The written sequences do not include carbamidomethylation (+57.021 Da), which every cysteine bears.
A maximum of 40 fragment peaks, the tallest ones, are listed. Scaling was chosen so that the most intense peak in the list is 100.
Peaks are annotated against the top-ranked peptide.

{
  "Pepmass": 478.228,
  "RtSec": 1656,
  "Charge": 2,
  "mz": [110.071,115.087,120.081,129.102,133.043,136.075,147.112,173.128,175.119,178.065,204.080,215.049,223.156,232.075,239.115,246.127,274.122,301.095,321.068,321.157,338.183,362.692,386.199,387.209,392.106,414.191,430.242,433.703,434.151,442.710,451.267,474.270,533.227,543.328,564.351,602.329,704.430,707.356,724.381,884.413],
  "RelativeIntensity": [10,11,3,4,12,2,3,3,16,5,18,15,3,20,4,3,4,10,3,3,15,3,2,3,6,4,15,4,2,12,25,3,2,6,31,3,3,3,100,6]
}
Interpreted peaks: [(175.119, "y1+"), (338.183, "y2+"), (451.267, "y3+"), (564.351, "y4+"), (724.381, "y5+"), (362.692, "y5++"), (884.413, "y6+"), (442.710, "y6++"), (232.075, "b2+"), (392.106, "b3+"), (321.157, "y2-NH3+"), (707.356, "y5-NH3+"), (204.080, "a2+"), (246.127, "int. CL-CO"), (274.122, "int. CL"), (321.068, "int. CC"), (387.209, "int. CLL"), (434.151, "int. CCL"), (133.043, "imm(C(cam))"), (136.075, "imm(Y)")]
Match: ACCLLYR, 0.99
Monoisotopic mass: 954.4415 Da | Share of listed intensity explained: 72% | Termini: one end was not made by the enzyme | Order taken from the database: none

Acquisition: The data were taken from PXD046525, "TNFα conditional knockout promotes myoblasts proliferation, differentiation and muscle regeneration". The specimen is from Mus musculus. Sample details: material: primary myoblasts; genotype: floxed control (Tnf flox); time: 2 days differentiation; extract: cytoplasmic protein fraction. Peptides were produced with trypsin as the protease. MS instrument: Orbitrap Exploris 480 | fragmentation: HCD.